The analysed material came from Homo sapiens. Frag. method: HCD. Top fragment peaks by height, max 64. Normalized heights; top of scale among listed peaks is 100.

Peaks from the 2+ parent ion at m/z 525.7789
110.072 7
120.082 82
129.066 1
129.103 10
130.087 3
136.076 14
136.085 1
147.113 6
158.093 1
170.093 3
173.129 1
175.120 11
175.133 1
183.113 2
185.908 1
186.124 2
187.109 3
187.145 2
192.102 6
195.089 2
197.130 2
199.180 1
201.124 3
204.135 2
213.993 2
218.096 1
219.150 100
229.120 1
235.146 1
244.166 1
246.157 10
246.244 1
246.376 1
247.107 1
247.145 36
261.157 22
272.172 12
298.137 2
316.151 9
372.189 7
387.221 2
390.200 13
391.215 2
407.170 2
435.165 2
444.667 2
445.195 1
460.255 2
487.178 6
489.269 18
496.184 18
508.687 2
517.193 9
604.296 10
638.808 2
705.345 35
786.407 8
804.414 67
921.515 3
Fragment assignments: 219.150 [a2] | 120.082 [immonium F] | 804.414 [y8] | 247.145 [b2] | 705.345 [y7] | 261.157 [y3] | 489.269 [y5] | 390.200 [y4] | 604.296 [y6] | 129.103 [y1-H2O] | 316.151 [internal VTD] | 786.407 [y8-H2O] | 372.189 [y4-H2O] | 147.113 [y1] | 130.087 [y1-NH3] | 201.124 [internal VT] | 187.109 [y2-NH3] | 204.135 [y2] | 186.124 [y2-H2O] | 183.113 [internal VT-H2O] | 445.195 [internal TDVE] | 229.120 [internal VE] | 173.129 [internal VT-CO]
Proposed peptide: FVVTDVEGGK - 99%
Modifications: none
Molecular formula: C47H75N11O16
Monoisotopic mass: 1049.5393 Da
Error: +3.7 ppm
Matched intensity: 76%
Protein match: E3 ubiquitin-protein ligase TRIM32 (TRIM32, Q13049)
Species: Homo sapiens
Observed mass: 1049.543 Da